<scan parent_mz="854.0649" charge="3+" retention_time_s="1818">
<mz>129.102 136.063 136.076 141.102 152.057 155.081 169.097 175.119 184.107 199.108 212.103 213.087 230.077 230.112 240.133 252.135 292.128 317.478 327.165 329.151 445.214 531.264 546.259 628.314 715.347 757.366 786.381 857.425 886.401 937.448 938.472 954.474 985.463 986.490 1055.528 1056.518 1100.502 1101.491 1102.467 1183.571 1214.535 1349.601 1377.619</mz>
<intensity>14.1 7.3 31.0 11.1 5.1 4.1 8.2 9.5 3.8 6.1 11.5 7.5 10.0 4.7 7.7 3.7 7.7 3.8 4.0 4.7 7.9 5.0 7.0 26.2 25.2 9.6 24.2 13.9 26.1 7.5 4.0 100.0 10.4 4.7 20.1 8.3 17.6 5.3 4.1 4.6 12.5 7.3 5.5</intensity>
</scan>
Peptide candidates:
1. SNSRTPNEVDNYQTPAASPNQNR [near certain]
Modified residues: none; Elemental formula: C103H162N36O41; Calculated mass: 2559.1698 Da; Precursor mass error: +1.2 ppm; Share of listed intensity explained: 85%; Bond coverage: 16 of 22; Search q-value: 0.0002; Order not shown by the fragments: S1-R4, P6-N7, N20-N22
Peak labels: 136.08 is immonium Y; 141.10 is int(PA-CO); 169.10 is int(PA); 175.12 is y1; 184.11 is int(PN-CO); 199.11 is int(TP); 212.10 is int(PN); 230.08 is int(DN); 230.11 is int(QT); 240.13 is int(PAA); 292.13 is int(YQ); 327.17 is int(QTP); 445.21 is b4; 531.26 is y4; 546.26 is b5; 628.31 is y5; 715.35 is y6; 757.37 is b7; 786.38 is y7; 857.43 is y8; 886.40 is b8; 937.45 is y9-NH3; 954.47 is y9; 985.46 is b9; 1055.53 is y10; 1100.50 is b10; 1183.57 is y11; 1214.54 is b11; 1349.60 is a12; 1377.62 is b12

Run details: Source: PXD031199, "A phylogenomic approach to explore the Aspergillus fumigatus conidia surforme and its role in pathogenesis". Experimental condition: material: conidial surface peptides (trypsin shaving); medium: potato dextrose agar. Protease: trypsin. Spectrometer: Q Exactive HF.